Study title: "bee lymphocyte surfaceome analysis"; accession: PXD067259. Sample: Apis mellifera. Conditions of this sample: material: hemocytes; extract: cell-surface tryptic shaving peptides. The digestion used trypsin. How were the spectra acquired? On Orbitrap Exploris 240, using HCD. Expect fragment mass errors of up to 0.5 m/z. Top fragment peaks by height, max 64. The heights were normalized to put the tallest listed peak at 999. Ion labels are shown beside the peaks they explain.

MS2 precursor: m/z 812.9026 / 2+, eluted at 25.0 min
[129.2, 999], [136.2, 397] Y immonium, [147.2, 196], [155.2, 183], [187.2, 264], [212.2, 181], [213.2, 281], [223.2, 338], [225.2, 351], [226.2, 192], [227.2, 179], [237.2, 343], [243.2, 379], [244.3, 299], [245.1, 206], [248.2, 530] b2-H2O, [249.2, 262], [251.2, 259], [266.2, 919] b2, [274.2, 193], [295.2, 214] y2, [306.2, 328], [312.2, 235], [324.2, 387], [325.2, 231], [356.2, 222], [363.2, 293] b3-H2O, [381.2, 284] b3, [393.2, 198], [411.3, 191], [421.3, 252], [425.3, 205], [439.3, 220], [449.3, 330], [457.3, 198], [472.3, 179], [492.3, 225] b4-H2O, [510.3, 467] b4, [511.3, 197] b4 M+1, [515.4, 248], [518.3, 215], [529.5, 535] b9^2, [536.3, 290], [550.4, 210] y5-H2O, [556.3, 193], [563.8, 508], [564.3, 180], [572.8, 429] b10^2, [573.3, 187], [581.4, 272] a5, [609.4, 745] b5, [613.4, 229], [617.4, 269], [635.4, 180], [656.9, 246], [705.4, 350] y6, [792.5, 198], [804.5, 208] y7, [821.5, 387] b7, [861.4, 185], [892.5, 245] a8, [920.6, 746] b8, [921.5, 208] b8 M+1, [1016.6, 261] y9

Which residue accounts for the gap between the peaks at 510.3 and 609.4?
The step is 99.1; valine (V) has residue mass 99.1 and matches it.

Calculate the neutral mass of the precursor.
Applying (m/z − 1.00728) × 2 yields 1623.791 Da.

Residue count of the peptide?
14 residues in total.

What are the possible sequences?
HKDEVPDVHSVSYL, 99%

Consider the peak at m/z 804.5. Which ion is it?
The peak at m/z 804.5 belongs to y7, i.e. the last 7 residues (VHSVSYL), charge 1+.

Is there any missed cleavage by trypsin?
1, on the C-terminal side of K2.

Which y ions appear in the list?
y2, y6, y7 and y9.